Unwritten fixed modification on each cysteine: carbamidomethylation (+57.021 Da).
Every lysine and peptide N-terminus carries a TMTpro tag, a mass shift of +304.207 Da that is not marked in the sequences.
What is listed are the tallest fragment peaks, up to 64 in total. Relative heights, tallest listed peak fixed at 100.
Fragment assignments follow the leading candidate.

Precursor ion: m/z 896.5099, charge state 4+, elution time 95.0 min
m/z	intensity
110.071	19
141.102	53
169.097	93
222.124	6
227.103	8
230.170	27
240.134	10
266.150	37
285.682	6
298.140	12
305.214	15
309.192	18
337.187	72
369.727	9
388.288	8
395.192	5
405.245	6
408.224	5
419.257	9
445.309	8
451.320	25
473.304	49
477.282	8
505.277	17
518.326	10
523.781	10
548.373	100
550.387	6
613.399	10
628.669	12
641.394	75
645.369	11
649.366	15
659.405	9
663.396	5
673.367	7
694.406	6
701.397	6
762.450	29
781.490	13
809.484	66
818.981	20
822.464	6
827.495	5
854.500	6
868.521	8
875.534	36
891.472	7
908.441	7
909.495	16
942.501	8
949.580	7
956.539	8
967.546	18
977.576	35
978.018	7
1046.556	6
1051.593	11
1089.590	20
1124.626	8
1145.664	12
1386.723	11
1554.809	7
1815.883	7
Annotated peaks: 451.320 = y1; 548.373 = y2; 663.396 = y3; 818.981 = y9^2+; 854.500 = y10^2+; 967.546 = y12^2+; 645.369 = y12^3+; 1051.593 = y14^2+; 701.397 = y14^3+; 473.304 = b2; 641.394 = b4; 809.484 = b6; 977.576 = b8; 1145.664 = b10; 1089.590 = y7-H2O; 445.309 = a2; 613.399 = a4; 781.490 = a6; 949.580 = a8; 240.134 = int APA; 266.150 = int PAP; 298.140 = int APE; 337.187 = int APAP; 395.192 = int PAPE; 505.277 = int PAPAPA; 659.405 = int PKE; 827.495 = int PEAPK; 956.539 = int PEAPKE; 305.214 = whole tag
Possible identities:
  PAPAPAPAPAPAPAPAPEAPKEPAFDPK (prob. 90%)
Modifications: only the fixed ones
Theoretical neutral mass: 3582.0068 Da
Error: +1.0 ppm
Share of listed intensity explained: 58%
Cleavages seen: 12 of 27
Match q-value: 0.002
Protein: Myosin light chain 4 (MYL4, P12829)
Residues: 15-42
Organism: Homo sapiens

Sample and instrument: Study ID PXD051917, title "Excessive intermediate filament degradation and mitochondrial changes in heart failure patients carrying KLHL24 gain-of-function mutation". Sample species: Homo sapiens. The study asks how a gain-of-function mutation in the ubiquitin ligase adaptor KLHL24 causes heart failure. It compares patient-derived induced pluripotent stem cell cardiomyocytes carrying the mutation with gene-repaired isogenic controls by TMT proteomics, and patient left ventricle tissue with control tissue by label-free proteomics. Digest: trypsin. Mass spectrometer: Orbitrap Exploris 480. Fragmentation method: HCD.